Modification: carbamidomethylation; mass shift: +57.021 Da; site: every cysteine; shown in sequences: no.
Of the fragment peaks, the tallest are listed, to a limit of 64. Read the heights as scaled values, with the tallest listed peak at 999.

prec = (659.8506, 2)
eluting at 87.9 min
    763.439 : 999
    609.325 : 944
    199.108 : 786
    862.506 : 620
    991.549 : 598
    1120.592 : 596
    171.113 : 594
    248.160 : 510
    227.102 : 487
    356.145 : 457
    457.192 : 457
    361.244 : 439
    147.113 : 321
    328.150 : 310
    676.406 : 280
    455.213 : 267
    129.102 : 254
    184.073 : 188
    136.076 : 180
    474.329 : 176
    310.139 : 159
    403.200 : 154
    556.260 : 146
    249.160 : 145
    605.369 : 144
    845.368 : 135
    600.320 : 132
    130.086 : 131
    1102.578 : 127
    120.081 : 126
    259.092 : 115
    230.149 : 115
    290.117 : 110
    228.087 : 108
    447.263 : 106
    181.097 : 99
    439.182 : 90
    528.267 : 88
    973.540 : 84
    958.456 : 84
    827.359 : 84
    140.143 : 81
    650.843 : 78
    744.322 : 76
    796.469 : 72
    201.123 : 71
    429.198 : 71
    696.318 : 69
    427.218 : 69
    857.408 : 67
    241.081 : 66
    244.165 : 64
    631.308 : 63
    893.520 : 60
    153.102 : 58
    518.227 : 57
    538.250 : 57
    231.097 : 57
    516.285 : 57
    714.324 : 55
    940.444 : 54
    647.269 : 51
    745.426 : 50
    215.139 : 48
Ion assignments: 129.102 = y1-H2O+ | 130.086 = y1-NH3+ | 147.113 = y1+ | 171.113 = a2+ | 181.097 = b2-H2O+ | 199.108 = b2+ | 215.139 = int. LT | 227.102 = int. PE | 230.149 = y2-H2O+ | 231.097 = int. EE-CO | 241.081 = int. EE-H2O | 248.160 = y2+ | 259.092 = int. EE | 290.117 = int. SAM | 310.139 = b3-H2O+ | 328.150 = b3+ | 356.145 = int. PEE | 361.244 = y3+ | 403.200 = int. SAMI | 429.198 = a4+ | 439.182 = b4-H2O+ | 455.213 = int. PEEV | 457.192 = b4+ | 474.329 = y4+ | 528.267 = a5+ | 538.250 = b5-H2O+ | 556.260 = b5+ | 600.320 = y11-H2O++ | 605.369 = y5+ | 609.325 = y11++ | 650.843 = p-H2O++ | 676.406 = y6+ | 696.318 = b7-H2O+ | 714.324 = b7+ | 745.426 = y7-H2O+ | 763.439 = y7+ | 827.359 = b8-H2O+ | 845.368 = b8+ | 862.506 = y8+ | 940.444 = b9-H2O+ | 958.456 = b9+ | 973.540 = y9-H2O+ | 991.549 = y9+ | 1102.578 = y10-H2O+ | 1120.592 = y10+
Proposed peptide: TPEEVSAMILTK
Match confidence: 99%
Precursor mass error: +1.2 ppm
Intensity explained: 87%
Bonds covered: 11 of 11
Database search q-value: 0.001
From protein: Transcriptional coregulator SSA1 (A0A0F7SQV1)
Observed mass: 1317.687 Da
Order not shown by the fragments: none

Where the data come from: Taxonomy: Phaffia rhodozyma. Sample details: strain: CBS 6938; material: cells; time: 12 h culture; extract: K-ε-GG ubiquitin remnant peptide enrichment. enzyme=trypsin. Instrument used: Q Exactive HF-X. Fragmentation used: HCD.